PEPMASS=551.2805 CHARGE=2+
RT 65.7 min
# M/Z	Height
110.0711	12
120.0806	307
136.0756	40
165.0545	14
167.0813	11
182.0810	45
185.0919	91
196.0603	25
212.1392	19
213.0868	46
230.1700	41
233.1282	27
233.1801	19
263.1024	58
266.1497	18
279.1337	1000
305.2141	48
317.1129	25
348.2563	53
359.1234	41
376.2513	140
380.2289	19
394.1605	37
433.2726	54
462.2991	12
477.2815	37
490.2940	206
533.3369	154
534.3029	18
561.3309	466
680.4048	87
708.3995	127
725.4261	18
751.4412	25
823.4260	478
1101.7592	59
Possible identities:
1. [TMTpro]-AGGAFDPY: 0.99
PTMs: a TMTpro tag on the N-terminus
Chemical formula: C45[13C]7H73N9[15N]2O15
Bonds covered: 7 of 7
Cleavage: one end was not made by the enzyme
Peak identities:
120.0806,imm F
136.0756,imm Y
182.0810,y1
185.0919,internal DP-CO
213.0868,internal DP
263.1024,internal FD
279.1337,y2
305.2141,cleaved tag
348.2563,a1
376.2513,b1
394.1605,y3
433.2726,b2
462.2991,a3
490.2940,b3
533.3369,a4
561.3309,b4
680.4048,a5
708.3995,b5
823.4260,b6

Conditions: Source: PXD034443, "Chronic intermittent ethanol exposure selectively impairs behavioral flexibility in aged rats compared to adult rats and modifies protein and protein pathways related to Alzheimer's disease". Biological source: Rattus norvegicus. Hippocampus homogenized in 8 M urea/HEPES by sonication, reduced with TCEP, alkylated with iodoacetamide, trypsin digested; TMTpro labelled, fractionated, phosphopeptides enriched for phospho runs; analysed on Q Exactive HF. The sample: material: hippocampus; time: young adult (8 weeks old at start); tmt mix: ethanol gavage and water gavage rats; fraction: 18. Proteins were subjected to digestion with trypsin. The data come from Q Exactive HF.